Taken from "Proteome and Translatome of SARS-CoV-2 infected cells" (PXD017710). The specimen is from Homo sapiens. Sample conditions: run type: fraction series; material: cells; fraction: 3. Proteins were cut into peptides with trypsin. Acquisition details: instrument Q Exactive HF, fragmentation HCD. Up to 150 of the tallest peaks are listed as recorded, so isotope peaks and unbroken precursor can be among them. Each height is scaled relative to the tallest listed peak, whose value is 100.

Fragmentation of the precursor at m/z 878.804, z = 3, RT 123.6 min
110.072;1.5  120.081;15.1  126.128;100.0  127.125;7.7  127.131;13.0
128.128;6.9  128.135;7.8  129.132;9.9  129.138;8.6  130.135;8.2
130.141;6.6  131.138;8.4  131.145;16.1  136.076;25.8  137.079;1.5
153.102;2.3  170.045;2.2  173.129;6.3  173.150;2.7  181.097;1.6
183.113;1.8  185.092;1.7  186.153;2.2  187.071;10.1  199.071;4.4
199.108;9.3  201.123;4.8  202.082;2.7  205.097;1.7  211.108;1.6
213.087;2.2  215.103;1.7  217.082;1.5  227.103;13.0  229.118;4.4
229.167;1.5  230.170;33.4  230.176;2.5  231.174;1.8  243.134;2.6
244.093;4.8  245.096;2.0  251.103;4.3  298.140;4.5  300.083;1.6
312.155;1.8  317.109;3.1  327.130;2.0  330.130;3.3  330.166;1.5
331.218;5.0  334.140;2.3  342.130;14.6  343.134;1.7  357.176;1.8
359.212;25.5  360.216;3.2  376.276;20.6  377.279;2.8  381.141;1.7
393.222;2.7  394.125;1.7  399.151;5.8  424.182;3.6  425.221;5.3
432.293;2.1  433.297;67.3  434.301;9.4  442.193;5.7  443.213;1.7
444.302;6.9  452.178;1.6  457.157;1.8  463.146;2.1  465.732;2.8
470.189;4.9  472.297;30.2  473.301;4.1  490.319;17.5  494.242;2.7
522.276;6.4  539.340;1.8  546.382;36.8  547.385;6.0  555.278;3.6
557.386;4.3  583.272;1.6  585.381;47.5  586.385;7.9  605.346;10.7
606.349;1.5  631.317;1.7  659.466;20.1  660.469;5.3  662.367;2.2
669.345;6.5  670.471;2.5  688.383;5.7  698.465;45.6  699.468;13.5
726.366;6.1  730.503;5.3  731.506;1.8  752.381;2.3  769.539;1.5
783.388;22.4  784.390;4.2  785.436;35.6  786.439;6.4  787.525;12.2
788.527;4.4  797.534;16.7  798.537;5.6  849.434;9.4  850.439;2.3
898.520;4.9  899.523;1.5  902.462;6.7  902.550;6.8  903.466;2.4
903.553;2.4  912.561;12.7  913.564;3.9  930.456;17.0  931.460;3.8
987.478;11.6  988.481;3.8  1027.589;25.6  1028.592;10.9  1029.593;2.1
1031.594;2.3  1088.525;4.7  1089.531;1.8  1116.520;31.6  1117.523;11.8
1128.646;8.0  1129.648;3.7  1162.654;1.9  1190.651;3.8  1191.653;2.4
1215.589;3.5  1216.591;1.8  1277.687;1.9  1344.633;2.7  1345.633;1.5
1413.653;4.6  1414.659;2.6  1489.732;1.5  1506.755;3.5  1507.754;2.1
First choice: (tmt)-EIILVDDYSNDPEDGALLGK(tmt) (confidence 0.99)
Chemical formula: C111[13C]8H190N24[15N]2O40 | Share of listed intensity explained: 69% | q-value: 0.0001 | Organism: Homo sapiens | Neutral mass: 2633.390 Da
Marked peaks:
- 126.128: reporter ion
- 127.125: reporter ion
- 127.131: reporter ion
- 128.128: reporter ion
- 128.135: reporter ion
- 129.132: reporter ion
- 129.138: reporter ion
- 130.135: reporter ion
- 130.141: reporter ion
- 131.138: reporter ion
- 131.145: reporter ion
- 136.076: imm(Y)
- 137.079: imm(Y) isotope
- 185.092: internal-DP-CO
- 199.108: internal-PE-CO
- 202.082: internal-SN
- 213.087: internal-DP
- 215.103: internal-VD
- 227.103: internal-PE
- 230.170: cleaved tag
- 231.174: cleaved tag isotope
- 244.093: internal-DGA
- 251.103: internal-YS
- 317.109: internal-SND
- 327.130: internal-NDP
- 330.130: internal-VDD
- 331.218: a1+
- 342.130: internal-DPE
- 343.134: internal-DPE isotope
- 357.176: internal-DGAL
- 359.212: b1+
- 360.216: b1+ isotope
- 376.276: y1+
- 377.279: y1+ isotope
- 394.125: internal-DDY
- 399.151: internal-PEDG
- 433.297: y2+
- 434.301: y2+ isotope
- 443.213: internal-LVDD
- 444.302: a2+
- 457.157: internal-DPED
- 470.189: internal-PEDGA
- 472.297: b2+
- 473.301: b2+ isotope
- 546.382: y3+
- 547.385: y3+ isotope
- 557.386: a3+
- 583.272: internal-PEDGAL
- 585.381: b3+
- 586.385: b3+ isotope
- 659.466: y4+
- 660.469: y4+ isotope
- 670.471: a4+
- 698.465: b4+
- 699.468: b4+ isotope
- 730.503: y5+
- 731.506: y5+ isotope
- 769.539: a5+
- 787.525: y6+
- 788.527: y6+ isotope
- 797.534: b5+
- 798.537: b5+ isotope
- 902.550: y7+
- 903.553: y7+ isotope
- 912.561: b6+
- 913.564: b6+ isotope
- 1027.589: b7+
- 1028.592: b7+ isotope
- 1029.593: b7+ 2nd isotope
- 1031.594: y8+
- 1128.646: y9+
- 1129.648: y9+ isotope
- 1162.654: a8+
- 1190.651: b8+
- 1191.653: b8+ isotope
- 1277.687: b9+
- 1489.732: b11-NH3+
- 1506.755: b11+
- 1507.754: b11+ isotope